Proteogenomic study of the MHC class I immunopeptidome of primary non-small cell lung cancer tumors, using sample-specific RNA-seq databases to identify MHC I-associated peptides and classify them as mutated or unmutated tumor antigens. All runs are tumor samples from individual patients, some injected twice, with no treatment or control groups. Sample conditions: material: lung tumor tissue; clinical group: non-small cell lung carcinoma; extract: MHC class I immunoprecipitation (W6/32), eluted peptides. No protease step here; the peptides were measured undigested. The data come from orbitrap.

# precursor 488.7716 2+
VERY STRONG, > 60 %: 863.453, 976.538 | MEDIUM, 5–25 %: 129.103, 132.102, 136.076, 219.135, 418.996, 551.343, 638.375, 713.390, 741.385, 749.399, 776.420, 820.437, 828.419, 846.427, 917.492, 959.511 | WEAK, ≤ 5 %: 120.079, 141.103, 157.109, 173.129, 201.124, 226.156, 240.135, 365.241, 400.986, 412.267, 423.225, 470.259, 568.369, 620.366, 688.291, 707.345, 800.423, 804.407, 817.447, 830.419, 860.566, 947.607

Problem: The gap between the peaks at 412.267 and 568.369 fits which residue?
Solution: The gap amounts to 156.102; the matching residue is arginine (R) at residue mass 156.101.

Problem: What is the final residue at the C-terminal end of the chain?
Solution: Leucine or isoleucine [L/I].

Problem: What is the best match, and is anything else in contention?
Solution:
  RAALRSCSL [99%]

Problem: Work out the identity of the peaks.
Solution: 132.102 y1, 201.124 y2-H2O, 219.135 y2, 412.267 b4, 423.225 b8^2, 551.343 b5-NH3, 568.369 b5, 638.375 b6-NH3, 741.385 b7-NH3, 749.399 y7, 820.437 y8, 828.419 b8-NH3, 976.538 prec

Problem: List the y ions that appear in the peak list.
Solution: y1, y2, y7 and y8.